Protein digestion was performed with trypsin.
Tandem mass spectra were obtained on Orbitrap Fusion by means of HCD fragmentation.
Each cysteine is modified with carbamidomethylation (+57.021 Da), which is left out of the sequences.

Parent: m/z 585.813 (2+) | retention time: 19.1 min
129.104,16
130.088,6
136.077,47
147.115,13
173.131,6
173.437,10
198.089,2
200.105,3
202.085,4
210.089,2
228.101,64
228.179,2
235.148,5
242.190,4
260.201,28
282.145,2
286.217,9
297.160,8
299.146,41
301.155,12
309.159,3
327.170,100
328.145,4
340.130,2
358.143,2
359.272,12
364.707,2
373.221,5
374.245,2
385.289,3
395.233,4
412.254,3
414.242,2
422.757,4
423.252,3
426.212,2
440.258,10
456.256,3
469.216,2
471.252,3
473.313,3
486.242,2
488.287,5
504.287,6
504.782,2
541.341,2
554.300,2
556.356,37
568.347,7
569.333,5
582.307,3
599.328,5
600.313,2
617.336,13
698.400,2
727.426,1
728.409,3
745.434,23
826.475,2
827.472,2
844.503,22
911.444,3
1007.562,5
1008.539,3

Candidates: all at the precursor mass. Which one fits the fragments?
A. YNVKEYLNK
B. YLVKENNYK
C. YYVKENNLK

The peptide is YYVKENNLK (C). A count of matched b and y ions gives 4 for A, 3 for B and 11 for C.

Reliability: very high, 99%
Fragment assignments: 147.115 y1, 260.201 y2, 374.245 y3, 488.287 y4, 617.336 y5, 745.434 y6, 373.221 y6(2+), 844.503 y7, 422.757 y7(2+), 1007.562 y8, 504.287 y8(2+), 426.212 b3, 554.300 b4, 911.444 b7, 129.104 y1-H2O, 130.088 y1-NH3, 242.190 y2-H2O, 599.328 y5-H2O, 600.313 y5-NH3, 727.426 y6-H2O, 728.409 y6-NH3, 364.707 y6-NH3(2+), 826.475 y7-H2O, 827.472 y7-NH3, 414.242 y7-NH3(2+), 299.146 a2, 340.130 int. ENN-H2O, 358.143 int. ENN, 136.077 Y immonium